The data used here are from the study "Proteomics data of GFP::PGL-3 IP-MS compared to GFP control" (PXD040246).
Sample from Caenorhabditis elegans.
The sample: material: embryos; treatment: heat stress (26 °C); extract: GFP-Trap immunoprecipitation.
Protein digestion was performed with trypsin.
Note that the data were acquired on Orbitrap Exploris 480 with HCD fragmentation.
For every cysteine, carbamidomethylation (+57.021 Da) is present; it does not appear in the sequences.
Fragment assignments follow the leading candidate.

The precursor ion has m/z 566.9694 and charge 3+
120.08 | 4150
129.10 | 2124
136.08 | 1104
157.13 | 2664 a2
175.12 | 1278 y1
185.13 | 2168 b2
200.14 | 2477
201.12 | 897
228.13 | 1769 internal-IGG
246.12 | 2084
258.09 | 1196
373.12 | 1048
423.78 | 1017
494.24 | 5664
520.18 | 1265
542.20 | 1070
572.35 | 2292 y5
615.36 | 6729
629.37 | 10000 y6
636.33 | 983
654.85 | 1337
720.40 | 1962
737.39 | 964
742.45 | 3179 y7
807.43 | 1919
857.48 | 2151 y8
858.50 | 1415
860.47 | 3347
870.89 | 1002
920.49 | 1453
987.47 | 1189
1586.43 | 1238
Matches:
  AIVQMNNADIGGQIVR - very likely, 90%
Mods: none | Elemental formula: C71H123N23O23S | Calculated mass: 1697.8883 Da | Mass error: -1.1 ppm | Intensity explained: 35% | Bond coverage: 6 of 15 | Organism: Caenorhabditis elegans | Precursor neutral mass: 1697.886 Da